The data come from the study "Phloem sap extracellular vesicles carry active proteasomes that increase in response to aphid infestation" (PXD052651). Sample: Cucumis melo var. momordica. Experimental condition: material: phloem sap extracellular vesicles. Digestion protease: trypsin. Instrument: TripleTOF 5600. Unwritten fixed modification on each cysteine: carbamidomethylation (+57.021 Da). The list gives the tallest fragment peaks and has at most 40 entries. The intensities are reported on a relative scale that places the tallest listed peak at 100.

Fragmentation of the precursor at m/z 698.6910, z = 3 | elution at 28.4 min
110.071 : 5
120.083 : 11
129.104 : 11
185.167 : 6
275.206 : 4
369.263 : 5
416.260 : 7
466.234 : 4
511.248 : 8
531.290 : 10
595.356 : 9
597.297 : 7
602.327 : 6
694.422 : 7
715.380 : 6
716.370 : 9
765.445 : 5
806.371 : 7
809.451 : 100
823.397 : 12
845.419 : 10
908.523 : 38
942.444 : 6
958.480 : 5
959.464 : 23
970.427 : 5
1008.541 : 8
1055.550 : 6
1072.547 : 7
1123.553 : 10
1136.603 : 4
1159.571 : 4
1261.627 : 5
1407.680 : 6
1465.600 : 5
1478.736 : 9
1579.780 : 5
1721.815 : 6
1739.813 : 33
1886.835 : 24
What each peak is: 416.260: y4; 511.248: b5; 715.380: y7; 806.371: b8-NH3; 823.397: b8; 958.480: y9; 1136.603: b11
Match: IGPNEPSQLSINENANGLAR (prob. 0.90)
PTMs: none
Chemical formula: C87H144N28O32
Protein match: Fructose-bisphosphate aldolase (E5676_scaffold202G001050, A0A5D3C653)